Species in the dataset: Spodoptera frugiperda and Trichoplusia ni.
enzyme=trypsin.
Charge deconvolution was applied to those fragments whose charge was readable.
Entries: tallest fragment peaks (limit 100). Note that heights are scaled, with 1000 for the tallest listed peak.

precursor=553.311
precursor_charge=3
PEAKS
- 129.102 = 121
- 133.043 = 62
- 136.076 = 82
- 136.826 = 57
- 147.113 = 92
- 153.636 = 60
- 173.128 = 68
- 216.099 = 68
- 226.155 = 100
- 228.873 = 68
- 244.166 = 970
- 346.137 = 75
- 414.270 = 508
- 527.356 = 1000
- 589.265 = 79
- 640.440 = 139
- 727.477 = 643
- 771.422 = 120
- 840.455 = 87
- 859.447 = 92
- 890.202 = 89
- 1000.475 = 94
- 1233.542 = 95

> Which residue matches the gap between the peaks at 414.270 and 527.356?
For a gap of 113.086, the match is leucine or isoleucine (L/I), with residue mass 113.084.

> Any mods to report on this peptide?
Yes, record carbamidomethylation on C8.

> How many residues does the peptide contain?
Peptide length = 15 residues.

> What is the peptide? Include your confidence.
KLATLEDC[+57.0215]SLLGLPK
Chance of being right: 99%
Could also be: none close

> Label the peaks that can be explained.
129.102 is y1-H2O | 133.043 is immonium C(cam) | 147.113 is y1 | 226.155 is y2-H2O | 244.166 is y2 | 414.270 is b4 | 527.356 is b5 | 640.440 is y6 | 727.477 is y7 | 771.422 is b7 | 1000.475 is b9-H2O

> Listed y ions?
y1, y2, y6 and y7.

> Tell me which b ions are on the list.
b4, b5 and b7.